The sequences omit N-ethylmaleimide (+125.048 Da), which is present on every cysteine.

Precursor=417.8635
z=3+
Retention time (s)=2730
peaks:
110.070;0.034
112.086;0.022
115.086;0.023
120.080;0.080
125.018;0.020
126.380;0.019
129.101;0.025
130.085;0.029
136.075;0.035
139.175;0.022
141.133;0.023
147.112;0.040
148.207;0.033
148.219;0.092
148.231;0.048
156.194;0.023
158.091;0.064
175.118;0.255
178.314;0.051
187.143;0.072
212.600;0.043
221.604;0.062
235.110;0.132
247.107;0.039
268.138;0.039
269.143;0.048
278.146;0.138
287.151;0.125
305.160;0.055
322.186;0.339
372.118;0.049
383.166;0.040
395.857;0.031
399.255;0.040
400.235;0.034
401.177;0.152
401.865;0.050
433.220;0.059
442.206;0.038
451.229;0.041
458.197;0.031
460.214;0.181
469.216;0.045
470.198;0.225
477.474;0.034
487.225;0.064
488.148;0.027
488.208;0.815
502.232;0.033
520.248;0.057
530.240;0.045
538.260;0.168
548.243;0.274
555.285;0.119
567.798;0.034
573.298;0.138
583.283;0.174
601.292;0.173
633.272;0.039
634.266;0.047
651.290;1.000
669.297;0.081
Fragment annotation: nothing assigned
Peptide call: not identified
Precursor neutral mass: 1250.569 Da

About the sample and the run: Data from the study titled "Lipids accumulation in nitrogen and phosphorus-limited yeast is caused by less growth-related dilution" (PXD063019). Organisms in this study: Yarrowia lipolytica and Rhodotorula toruloides. Sample details: strain: IFO0880; material: cells; method: label-free data-dependent acquisition, Orbitrap Fusion Lumos. Protein digestion was performed with trypsin. Fragmentation | HCD.